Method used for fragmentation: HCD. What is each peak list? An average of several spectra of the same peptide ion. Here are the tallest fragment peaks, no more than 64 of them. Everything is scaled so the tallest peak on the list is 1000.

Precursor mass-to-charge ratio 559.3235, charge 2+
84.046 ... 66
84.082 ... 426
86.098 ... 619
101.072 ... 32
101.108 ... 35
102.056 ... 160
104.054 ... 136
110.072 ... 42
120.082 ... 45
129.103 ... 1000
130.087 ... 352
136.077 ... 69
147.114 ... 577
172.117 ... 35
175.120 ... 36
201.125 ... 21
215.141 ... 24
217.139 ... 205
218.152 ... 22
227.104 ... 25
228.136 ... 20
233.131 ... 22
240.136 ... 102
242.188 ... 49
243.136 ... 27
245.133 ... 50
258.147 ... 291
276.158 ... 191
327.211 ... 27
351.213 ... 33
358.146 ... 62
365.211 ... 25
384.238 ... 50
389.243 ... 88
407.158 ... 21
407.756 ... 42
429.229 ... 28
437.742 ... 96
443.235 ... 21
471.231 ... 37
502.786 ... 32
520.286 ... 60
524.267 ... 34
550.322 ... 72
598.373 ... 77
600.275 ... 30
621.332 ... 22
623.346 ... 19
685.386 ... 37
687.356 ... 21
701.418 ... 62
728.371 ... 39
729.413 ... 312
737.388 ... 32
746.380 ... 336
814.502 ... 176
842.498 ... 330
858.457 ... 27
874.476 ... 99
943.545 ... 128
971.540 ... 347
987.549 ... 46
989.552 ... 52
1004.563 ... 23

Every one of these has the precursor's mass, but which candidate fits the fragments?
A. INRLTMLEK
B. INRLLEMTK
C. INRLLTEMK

Answer: A (INRLTMLEK). Match counts for b and y ions: 14 for A, 7 for B and 7 for C.

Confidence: 99%
Matched peaks:
84.046: immonium E-H2O
84.082: immonium K-NH3
86.098: immonium L/I
101.108: immonium K
102.056: immonium E
104.054: immonium M
129.103: y1-H2O
130.087: y1-NH3
147.114: y1
215.141: int. LT
217.139: int. ML-CO
228.136: b2
243.136: int. LE
245.133: int. ML
258.147: y2-H2O
276.158: y2
365.211: b6^2+
384.238: b3
389.243: y3
502.786: y8^2+
520.286: y4
550.322: p-H2O^2+
598.373: b5
621.332: y5
701.418: a6
729.413: b6
814.502: a7
842.498: b7
943.545: a8
971.540: b8
1004.563: y8